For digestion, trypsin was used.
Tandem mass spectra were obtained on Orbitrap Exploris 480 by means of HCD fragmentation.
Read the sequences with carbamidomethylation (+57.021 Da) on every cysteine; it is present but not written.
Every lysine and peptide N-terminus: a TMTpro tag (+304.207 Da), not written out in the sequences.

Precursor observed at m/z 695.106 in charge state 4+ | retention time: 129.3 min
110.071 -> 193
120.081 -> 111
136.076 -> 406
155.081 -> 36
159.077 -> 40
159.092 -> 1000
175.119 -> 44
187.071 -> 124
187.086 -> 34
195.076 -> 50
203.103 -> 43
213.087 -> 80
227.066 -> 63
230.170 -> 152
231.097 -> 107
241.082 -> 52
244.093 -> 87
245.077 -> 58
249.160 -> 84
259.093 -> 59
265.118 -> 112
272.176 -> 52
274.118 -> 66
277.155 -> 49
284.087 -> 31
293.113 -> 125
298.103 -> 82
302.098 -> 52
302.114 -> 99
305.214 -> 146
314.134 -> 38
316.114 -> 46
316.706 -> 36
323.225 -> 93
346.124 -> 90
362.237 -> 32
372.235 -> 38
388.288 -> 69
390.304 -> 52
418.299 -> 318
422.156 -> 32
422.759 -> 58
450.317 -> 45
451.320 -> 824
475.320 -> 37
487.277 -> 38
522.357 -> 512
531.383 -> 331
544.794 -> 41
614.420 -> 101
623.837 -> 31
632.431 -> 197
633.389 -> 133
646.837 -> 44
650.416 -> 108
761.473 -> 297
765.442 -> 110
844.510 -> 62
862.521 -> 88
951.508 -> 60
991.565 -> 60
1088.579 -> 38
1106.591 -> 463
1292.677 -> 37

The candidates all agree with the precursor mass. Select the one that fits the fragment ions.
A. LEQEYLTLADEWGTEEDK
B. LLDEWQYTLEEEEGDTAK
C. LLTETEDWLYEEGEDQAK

C, sequence LLTETEDWLYEEGEDQAK. Matched b and y ions per candidate: 2 for A, 4 for B and 13 for C.

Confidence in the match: 0.99
Fragment annotation:
immonium Y: 136.076
internal EG-CO: 159.077
immonium W: 159.092
internal EG: 187.071
internal TE-CO: 203.103
internal TE-H2O: 213.087
internal ED-H2O: 227.066
internal TE: 231.097
internal EE-H2O: 241.082
internal DQ: 244.093
internal ED: 245.077
internal LY-CO: 249.160
internal EE: 259.093
internal YE-CO: 265.118
internal DW-CO: 274.118
internal LY: 277.155
internal GED-H2O: 284.087
internal YE: 293.113
internal EEG-H2O: 298.103
internal GED: 302.098
internal DW: 302.114
intact tag: 305.214
internal EEG: 316.114
internal TED: 346.124
a1+: 390.304
b1+: 418.299
internal YEE: 422.156
y1+: 451.320
y2+: 522.357
b2+: 531.383
b3-H2O+: 614.420
b3+: 632.431
y3-NH3+: 633.389
y3+: 650.416
b4+: 761.473
y4+: 765.442
b5-H2O+: 844.510
b5+: 862.521
y6+: 951.508
b6+: 991.565
b7-H2O+: 1088.579
b7+: 1106.591
b8+: 1292.677